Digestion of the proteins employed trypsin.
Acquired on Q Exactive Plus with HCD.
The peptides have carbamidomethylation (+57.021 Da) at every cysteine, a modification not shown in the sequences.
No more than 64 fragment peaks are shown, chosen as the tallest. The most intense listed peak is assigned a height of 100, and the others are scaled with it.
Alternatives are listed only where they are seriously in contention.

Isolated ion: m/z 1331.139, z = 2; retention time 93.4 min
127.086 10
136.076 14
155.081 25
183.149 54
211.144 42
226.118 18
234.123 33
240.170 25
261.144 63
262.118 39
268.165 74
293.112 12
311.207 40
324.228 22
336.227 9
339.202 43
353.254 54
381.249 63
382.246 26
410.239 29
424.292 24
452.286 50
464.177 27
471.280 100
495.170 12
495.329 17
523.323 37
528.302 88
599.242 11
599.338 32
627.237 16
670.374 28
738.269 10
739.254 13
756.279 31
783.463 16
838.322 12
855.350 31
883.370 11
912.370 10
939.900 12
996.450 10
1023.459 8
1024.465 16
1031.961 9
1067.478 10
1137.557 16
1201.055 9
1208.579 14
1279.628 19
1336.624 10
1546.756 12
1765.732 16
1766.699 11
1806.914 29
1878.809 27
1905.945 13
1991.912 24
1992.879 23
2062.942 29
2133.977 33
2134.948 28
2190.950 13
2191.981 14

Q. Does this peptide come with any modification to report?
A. No, none.

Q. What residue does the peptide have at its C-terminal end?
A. E (glutamate).

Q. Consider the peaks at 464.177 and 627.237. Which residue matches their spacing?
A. That is a gap of 163.060, so it matches tyrosine (Y) (residue mass 163.063).

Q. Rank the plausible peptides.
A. NFSDYEVGGDSNLTHEILAAGPIIE
Confidence: 99%

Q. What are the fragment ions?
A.
127.086 internal-GP-CO
136.076 imm. Y
155.081 internal-GP
183.149 internal-PI-CO
211.144 internal-PI
226.118 internal-AGP
234.123 a2
261.144 y2
262.118 b2
268.165 internal-GPI
293.112 internal-YE
324.228 internal-PII
339.202 internal-AGPI
381.249 internal-GPII
464.177 b4
471.280 y4
495.170 internal-SDYE
528.302 y5
599.242 a5
599.338 y6
627.237 b5
670.374 y7
738.269 b6-H2O
739.254 b6-NH3
756.279 b6
783.463 y8
838.322 b7-NH3
855.350 b7
883.370 b16(2+)
912.370 b8
939.900 b17(2+)
996.450 b18(2+)
1023.459 b19-NH3(2+)
1031.961 b19(2+)
1067.478 b20(2+)
1201.055 b23(2+)
1765.732 b16
1806.914 y18
1878.809 b17
1991.912 b18
2062.942 b19
2133.977 b20

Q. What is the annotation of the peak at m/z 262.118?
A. m/z 262.118 is due to b2, that is, the first 2 residues (NF), charge 1+.

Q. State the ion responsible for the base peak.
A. Ion: y4. m/z: 471.280. Corresponds to the last 4 residues (PIIE), charge 1+.

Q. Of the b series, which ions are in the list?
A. b2, b4, b5, b6, b7, b8, b16, b17, b18, b19, b20 and b23.